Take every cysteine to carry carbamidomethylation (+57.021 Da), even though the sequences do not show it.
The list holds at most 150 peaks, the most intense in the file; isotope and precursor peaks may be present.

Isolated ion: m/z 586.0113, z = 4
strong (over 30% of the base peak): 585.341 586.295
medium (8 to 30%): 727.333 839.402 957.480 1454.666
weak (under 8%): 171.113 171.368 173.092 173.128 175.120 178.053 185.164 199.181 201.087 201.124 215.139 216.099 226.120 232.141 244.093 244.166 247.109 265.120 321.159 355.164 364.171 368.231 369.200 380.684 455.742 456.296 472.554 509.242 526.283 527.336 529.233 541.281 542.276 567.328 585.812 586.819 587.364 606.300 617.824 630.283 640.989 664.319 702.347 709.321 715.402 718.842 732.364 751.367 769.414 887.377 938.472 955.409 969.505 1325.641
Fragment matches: y(1) = 175.120, NE-CO internal = 216.099, y(2) = 232.141, NE internal = 244.093, y(4)²⁺ = 265.120, y(6)-H2O²⁺ = 355.164, y(6)²⁺ = 364.171, y(3) = 369.200, b(9)²⁺ = 526.283, y(4) = 529.233, b(10)²⁺ = 606.300, y(5) = 630.283, b(6) = 702.347, y(6)-H2O = 709.321, b(12)-H2O²⁺ = 718.842, y(6) = 727.333, b(7) = 839.402, y(7) = 887.377, b(8) = 938.472, b(11) = 1325.641, b(12) = 1454.666
Candidates:
* TRESVEHVLCNECPTCHGR (0.99)
Elemental formula: C92H149N33O33S3; Calculated monoisotopic mass: 2340.0158 Da; Error: +0.1 ppm; Bond coverage: 13 of 18; Order not shown by the fragments: T1-E6

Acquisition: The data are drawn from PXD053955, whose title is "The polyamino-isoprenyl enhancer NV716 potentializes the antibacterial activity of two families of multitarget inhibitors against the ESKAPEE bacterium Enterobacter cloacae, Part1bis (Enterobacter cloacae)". The biological material was derived from Enterobacter cloacae. The sample: strain: ATCC 23355; material: cell lysate; extract: streptavidin enrichment of click-labelled proteins. Protease used: trypsin. The instrument used was Q Exactive Plus. Fragments with a clear isotope pattern were recalculated as singly charged ions.